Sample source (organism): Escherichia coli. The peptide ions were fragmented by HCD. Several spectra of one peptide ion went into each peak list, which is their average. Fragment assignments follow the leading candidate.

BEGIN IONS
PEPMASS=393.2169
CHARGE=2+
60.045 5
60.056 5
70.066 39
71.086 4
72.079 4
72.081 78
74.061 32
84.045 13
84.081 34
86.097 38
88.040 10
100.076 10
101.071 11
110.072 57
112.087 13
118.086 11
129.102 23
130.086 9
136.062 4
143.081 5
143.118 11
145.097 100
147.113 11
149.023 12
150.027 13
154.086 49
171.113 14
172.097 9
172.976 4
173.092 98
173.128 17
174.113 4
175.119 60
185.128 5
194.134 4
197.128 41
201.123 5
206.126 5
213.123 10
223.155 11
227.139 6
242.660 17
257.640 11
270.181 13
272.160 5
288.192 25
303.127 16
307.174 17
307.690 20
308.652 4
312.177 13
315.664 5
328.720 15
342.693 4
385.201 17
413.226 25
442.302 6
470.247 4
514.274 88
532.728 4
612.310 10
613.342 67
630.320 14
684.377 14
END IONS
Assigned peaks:
y1 +R 175.119
y2 +H 312.177
y3 +T 413.226
y4 +T 514.274
y4++ 257.640
y5 +V 613.342
y5++ 307.174
y6 +A 684.377
y6++ 342.693
b2 +TA 173.092
b3 +V 272.160
a1 74.061
a2 145.097
AV-CO internal 143.118
AV internal 171.113
VT-CO internal 173.128
VT internal 201.123
Imm-V 72.081
Imm-H 110.072
Imm-R-NH3 112.087
Ranked matches:
#1 TAVTTHR (confidence 99%)
Modified residues: none; Backbone bonds with an ion: 6 of 6; Organism: Escherichia coli; Order taken from the database: none